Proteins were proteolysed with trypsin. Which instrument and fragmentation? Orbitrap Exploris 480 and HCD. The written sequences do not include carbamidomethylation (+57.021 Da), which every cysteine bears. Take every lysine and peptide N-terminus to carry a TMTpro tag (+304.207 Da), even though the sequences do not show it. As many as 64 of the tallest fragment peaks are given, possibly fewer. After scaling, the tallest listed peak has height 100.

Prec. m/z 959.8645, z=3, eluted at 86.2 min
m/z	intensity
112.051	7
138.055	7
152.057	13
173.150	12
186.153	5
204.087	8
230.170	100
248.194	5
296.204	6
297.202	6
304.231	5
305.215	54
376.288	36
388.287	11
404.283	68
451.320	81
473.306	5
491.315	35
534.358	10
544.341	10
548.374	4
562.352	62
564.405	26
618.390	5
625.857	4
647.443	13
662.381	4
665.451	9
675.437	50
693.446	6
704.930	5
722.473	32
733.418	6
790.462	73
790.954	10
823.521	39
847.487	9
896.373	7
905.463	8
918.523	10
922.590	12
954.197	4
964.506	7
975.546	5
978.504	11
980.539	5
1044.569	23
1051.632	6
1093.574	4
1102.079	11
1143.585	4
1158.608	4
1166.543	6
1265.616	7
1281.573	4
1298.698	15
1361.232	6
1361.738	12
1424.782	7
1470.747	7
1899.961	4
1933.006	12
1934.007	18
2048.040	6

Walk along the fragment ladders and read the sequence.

Since the precursor at m/z 959.8645 has charge 3+, its neutral mass is 2876.572 Da.

With water plus a proton (19.018) as the starting point, the y ladder from the C-terminus reads:
y1 451.320: +432.302 = K(+304.21)
y2 564.405: +113.085 = L/I
y3 665.451: +101.046 = T
y4 722.473: +57.022 = G
y5 823.521: +101.048 = T
y6 922.590: +99.069 = V
y7 1051.632: +129.042 = E
y9 1298.698: +247.066 = a gap that could be C(+57.02) + S
y11 1470.747: +172.049 = a gap that could be D + G
End of the y ladder to MH+: 1406.83 = a stretch of undetermined residues

b series, reading in from the N-terminus, initial value a proton (1.007):
b1 404.283: +403.276 = V with the terminal +304.21
b2 491.315: +87.032 = S
b3 562.352: +71.037 = A
b4 675.437: +113.085 = L/I
b5 790.462: +115.025 = possibly D
b6 847.487: +57.025 = G
b7 918.523: +71.036 = A
b8 975.546: +57.023 = G

Joining the ladders at b 975.546 and y 1470.747: 432.29 = K(+304.21)

Reading, N- to C-terminus: VSAL[115.025 Da]GAGK[172.049 Da][247.066 Da]EVTGTLK (unresolved stretches are given as masses). L is written for L/I.

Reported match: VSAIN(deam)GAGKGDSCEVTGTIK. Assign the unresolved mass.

Gap 115.025 -> N(deam) (115.027)
Gap 172.049 -> GD (172.048)
Gap 247.066 -> SC(cam) (247.063)
Peptide mass: 2876.574 Da (calculated).

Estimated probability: 99%
Assigned peaks: 305.215: tag ion | 376.288: a(1) | 404.283: b(1) | 451.320: y(1) | 473.306: b(2)-H2O | 491.315: b(2) | 534.358: a(3) | 544.341: b(3)-H2O | 562.352: b(3) | 564.405: y(2) | 618.390: int. GAGK | 647.443: y(3)-H2O | 662.381: int. GKGD | 665.451: y(3) | 675.437: b(4) | 722.473: y(4) | 790.462: b(5) | 823.521: y(5) | 847.487: b(6) | 905.463: b(13)-NH3++ | 918.523: b(7) | 922.590: y(6) | 954.197: precursor-NH3+++ | 975.546: b(8) | 978.504: b(14)++ | 980.539: y(13)++ | 1044.569: y(15)++ | 1051.632: y(7) | 1093.574: y(16)-NH3++ | 1102.079: y(16)++ | 1298.698: y(9) | 1470.747: y(11)